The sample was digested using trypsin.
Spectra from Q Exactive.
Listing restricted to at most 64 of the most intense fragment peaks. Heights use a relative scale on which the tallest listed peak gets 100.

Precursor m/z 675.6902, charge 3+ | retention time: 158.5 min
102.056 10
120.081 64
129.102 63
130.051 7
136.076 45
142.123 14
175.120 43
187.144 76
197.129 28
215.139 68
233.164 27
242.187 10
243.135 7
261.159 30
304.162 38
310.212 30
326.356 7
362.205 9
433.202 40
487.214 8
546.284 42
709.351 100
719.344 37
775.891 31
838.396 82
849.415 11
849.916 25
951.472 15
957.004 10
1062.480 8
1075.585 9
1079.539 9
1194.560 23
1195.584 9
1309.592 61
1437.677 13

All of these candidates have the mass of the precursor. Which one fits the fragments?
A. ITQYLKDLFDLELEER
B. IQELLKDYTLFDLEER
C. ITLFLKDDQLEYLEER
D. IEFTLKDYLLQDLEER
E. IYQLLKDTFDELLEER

Option C. Ion types: b and y; matched: 5 for A, 4 for B, 15 for C, 5 for D and 4 for E.

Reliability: very high, 99%
Identified fragments: y1 at 175.120; y2 at 304.162; y3 at 433.202; y4 at 546.284; y5 at 709.351; y6 at 838.396; y7 at 951.472; y8 at 1079.539; y9 at 1194.560; y10 at 1309.592; y11 at 1437.677; y11^2 at 719.344; y12^2 at 775.891; y13^2 at 849.415; b2 at 215.139; b2-18 at 197.129; b3-18 at 310.212; a2 at 187.144; internal-LF-28 at 233.164; internal-LK at 242.187; internal-LE at 243.135; internal-LF at 261.159; internal-TLF at 362.205; internal-KDDQ at 487.214; imm(E) at 102.056; imm(F) at 120.081; imm(Y) at 136.076